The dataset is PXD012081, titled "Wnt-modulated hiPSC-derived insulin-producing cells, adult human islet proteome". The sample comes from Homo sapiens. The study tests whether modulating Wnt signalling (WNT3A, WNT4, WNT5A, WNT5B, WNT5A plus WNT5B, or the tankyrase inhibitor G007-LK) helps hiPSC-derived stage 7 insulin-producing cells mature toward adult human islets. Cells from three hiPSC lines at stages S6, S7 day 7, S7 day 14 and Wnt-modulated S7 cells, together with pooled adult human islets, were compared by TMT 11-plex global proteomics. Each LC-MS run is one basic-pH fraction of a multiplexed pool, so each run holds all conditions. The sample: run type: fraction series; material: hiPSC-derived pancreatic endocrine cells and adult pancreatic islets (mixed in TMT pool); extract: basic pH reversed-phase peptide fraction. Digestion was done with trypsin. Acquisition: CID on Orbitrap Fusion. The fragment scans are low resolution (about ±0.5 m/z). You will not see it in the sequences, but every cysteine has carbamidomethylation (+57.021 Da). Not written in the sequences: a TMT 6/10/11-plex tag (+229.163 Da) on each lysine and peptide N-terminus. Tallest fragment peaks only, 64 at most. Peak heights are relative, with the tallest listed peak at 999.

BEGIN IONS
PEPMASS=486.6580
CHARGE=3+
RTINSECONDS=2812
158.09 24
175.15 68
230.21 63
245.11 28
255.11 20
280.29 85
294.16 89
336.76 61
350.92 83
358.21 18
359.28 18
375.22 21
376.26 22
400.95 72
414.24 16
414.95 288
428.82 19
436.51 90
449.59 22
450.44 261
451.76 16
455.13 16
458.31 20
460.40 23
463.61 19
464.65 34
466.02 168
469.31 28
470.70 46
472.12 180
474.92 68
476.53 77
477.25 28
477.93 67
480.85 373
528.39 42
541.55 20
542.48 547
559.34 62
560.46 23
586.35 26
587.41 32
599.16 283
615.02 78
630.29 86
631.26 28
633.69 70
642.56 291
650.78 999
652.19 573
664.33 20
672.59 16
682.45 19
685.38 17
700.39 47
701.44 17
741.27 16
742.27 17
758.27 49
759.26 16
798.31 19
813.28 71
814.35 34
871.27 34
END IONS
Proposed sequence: KLQAALISR, 0.99
Modifications: only the fixed ones; Mass error: +1.8 ppm; Bond coverage: 7 of 8; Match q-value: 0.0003; Source protein: Golgin subfamily B member 1 (GOLGB1, Q14789); Protein positions: 1484-1492; Protein's organism: Homo sapiens; Stretches of unproven order: A5-L6
What each peak is: y1-NH3 (158.09), y1 (175.15), y5++ (280.29), b1++ (294.16), b2++ (350.92), y3 (375.22), b3++ (414.95), y8++ (436.51), b4++ (450.44), precursor-H2O+++ (480.85), b6++ (542.48), b1 (587.41), b7++ (599.16), y6 (630.29), y6 isotope (631.26), b8++ (642.56), b2 (700.39), b2 isotope (701.44)